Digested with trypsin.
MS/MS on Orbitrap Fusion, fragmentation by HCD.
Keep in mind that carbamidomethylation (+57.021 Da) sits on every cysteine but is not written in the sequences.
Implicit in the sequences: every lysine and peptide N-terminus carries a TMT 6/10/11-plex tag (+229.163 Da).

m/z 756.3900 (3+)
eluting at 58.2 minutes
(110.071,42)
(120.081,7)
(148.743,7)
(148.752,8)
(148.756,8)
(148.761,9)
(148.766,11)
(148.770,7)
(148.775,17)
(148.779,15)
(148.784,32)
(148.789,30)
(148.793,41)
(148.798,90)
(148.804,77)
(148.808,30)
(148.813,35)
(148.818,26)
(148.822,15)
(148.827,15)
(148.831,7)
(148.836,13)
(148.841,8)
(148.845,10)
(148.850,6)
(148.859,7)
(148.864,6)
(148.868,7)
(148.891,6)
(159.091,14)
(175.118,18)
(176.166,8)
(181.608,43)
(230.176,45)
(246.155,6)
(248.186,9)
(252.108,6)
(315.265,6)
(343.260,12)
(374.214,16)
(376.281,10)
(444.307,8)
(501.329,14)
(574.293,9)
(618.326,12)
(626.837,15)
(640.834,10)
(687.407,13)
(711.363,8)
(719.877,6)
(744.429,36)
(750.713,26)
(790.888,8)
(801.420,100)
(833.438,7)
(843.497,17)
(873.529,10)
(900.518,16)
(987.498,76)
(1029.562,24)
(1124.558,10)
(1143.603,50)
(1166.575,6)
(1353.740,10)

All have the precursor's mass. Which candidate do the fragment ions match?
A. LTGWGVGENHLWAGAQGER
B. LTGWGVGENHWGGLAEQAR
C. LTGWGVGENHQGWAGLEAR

B, sequence LTGWGVGENHWGGLAEQAR.

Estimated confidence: 99%
Annotation:
801.420,y8+
987.498,y9+
1143.603,b9+
110.071,imm H
744.429,b5+
750.713,precursor-NH3+++
1029.562,b8+
175.118,y1+
843.497,b6+
374.214,y3+
900.518,b7+
159.091,imm W
501.329,b3+
687.407,b4+
343.260,b1+
640.834,b10++
1124.558,y10+
574.293,y5+
790.888,b13++
444.307,b2+
252.108,internal-NH
315.265,a1+
246.155,y2+